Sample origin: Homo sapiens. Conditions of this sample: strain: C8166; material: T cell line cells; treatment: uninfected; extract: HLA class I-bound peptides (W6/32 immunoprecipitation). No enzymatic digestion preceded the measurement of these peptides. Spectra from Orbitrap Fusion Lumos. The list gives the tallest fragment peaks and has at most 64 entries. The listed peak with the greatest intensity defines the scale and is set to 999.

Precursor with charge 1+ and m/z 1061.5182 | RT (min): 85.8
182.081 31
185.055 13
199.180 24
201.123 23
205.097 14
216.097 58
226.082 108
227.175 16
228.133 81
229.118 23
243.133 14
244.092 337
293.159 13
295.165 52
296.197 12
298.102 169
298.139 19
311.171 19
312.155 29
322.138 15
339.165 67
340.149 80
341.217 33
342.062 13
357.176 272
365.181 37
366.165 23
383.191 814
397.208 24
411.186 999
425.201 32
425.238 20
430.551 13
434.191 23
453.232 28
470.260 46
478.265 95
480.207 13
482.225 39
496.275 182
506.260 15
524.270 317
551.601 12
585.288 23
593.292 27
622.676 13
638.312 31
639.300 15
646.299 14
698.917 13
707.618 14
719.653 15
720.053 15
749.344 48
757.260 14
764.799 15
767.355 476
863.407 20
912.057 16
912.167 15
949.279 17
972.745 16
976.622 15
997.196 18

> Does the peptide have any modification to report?
Yes. The peptide carries the following: cyclisation to pyroglutamate on the N-terminus.

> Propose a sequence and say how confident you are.
(pyro)-QADLINELY
Certainty: near certain
Alternative assignments: none in contention

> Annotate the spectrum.
182.081	y1+
295.165	y2+
298.102	b3+
411.186	b4+
524.270	b5+
638.312	b6+
767.355	b7+
506.260	b5-H2O+
749.344	b7-H2O+
863.407	b8-NH3+
383.191	a4+
496.275	a5+
199.180	internal LI-CO
201.123	internal DL-CO
216.097	internal NE-CO
226.082	internal NE-H2O
227.175	internal LI
228.133	internal IN
229.118	internal DL
243.133	internal EL
244.092	internal NE
339.165	internal INE-H2O
341.217	internal LIN
357.176	internal INE
470.260	internal LINE